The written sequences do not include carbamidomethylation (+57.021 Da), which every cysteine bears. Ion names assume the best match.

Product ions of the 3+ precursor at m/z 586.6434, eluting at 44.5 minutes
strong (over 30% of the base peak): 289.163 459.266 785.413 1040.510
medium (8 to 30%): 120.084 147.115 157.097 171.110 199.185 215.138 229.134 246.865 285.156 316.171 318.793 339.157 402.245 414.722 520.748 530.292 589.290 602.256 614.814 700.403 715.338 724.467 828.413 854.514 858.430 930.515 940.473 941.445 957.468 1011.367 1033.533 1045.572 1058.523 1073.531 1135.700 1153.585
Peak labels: y3 +GGR = 289.163; y4 +L = 402.245; y5 +G = 459.266; y8 +LGA = 700.403; y10 +ET = 930.515; b5 = 602.256; b6 +I = 715.338; b7 +L = 828.413; b8 +E = 957.468; b9 +T = 1058.523; b9-H2O = 1040.510; b10-H2O = 1153.585; int(LG) = 171.110; int(TL) = 215.138; int(GLGG) = 285.156
Sequence: VDVQCILETLGAGLGGR
Confidence in the match: secure, 99%
Could also be: none
Modifications: only the fixed ones | Intensity explained: 46% | Backbone bonds with an ion: 8 of 16 | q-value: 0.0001 | Measured neutral mass: 1756.908 Da

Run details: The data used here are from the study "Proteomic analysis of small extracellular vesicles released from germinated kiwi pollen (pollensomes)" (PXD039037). Material from Actinidia chinensis was analysed. EVs pelleted by ultracentrifugation (100000 g) from germination medium, lysed in RIPA, S-trap trypsin digestion, RP-HPLC (C18 microflow) on TripleTOF 6600+, data-dependent acquisition (Top 30). Experimental condition: material: extracellular vesicles from pollen; treatment: germinated pollen; medium: germination medium (10% sucrose, boric acid, calcium nitrate). Proteolysis was carried out with trypsin. The experiment used TripleTOF 6600 as its mass spectrometer.